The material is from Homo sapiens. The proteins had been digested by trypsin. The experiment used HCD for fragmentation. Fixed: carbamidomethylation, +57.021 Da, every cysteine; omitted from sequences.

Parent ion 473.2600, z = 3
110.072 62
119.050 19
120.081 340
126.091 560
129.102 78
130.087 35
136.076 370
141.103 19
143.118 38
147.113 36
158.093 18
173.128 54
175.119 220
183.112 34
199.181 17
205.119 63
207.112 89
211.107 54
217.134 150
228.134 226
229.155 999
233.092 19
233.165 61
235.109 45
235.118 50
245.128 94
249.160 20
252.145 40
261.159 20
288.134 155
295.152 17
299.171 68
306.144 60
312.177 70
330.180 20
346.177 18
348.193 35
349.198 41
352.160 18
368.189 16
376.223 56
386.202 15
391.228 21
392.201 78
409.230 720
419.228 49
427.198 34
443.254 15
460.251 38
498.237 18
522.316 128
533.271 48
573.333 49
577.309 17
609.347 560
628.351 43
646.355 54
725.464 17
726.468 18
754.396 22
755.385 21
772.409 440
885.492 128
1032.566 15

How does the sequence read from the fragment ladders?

Neutral mass 1416.758 Da (precursor m/z 473.2600, 3+).

The y ions, taken from the C-terminus, build up from water plus a proton (19.018):
y1 175.119: +156.101 = R
y2 312.177: +137.058 = H
y3 409.230: +97.053 = P
y4 522.316: +113.086 = L/I
y5 609.347: +87.031 = S
y6 772.409: +163.062 = Y
y7 885.492: +113.083 = L/I
y8 1032.566: +147.074 = F
End of the y ladder to MH+: 385.20 = a gap of unknown composition

In the b series, reading runs from the N-terminus and begins at a proton (1.007):
b2 228.134: +227.127 = perhaps A + R, or L/I + N, or Q + V (order unknown)
b3 299.171: +71.037 = A
b4 386.202: +87.031 = S
b5 533.271: +147.069 = F
b6 646.355: +113.084 = L/I

From these steps alone: {227.127}ASFLYSLPHR. Mass does not tell L from I, so L stands for either.

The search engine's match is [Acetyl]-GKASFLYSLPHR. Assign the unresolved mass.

227.127 = [Acetyl]-GK (calculated 227.127)
Total: 1416.751 Da calculated, 1416.758 Da from the precursor.

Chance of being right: 0.99
Interpreted peaks: 409.230 is y3, 609.347 is y5, 772.409 is y6, 136.076 is Imm-Y, 120.081 is Imm-F, 228.134 is b2, 175.119 is y1, 288.134 is int ASF-18, 885.492 is y7, 522.316 is y4, 207.112 is int SF-28, 392.201 is y3-17, 312.177 is y2, 299.171 is b3, 205.119 is y3^2, 110.072 is Imm-H, 233.165 is int FL-28, 306.144 is int ASF, 211.107 is b2-17, 646.355 is b6, 235.118 is int PH, 419.228 is int ASFL, 533.271 is b5, 235.109 is int SF, 628.351 is b6-18, 348.193 is int SFL, 754.396 is y6-18, 755.385 is y6-17, 261.159 is int FL, 330.180 is int SFL-18, 158.093 is y1-17, 295.152 is y2-17, 368.189 is b4-18, 386.202 is b4, 1032.566 is y8, 443.254 is y7^2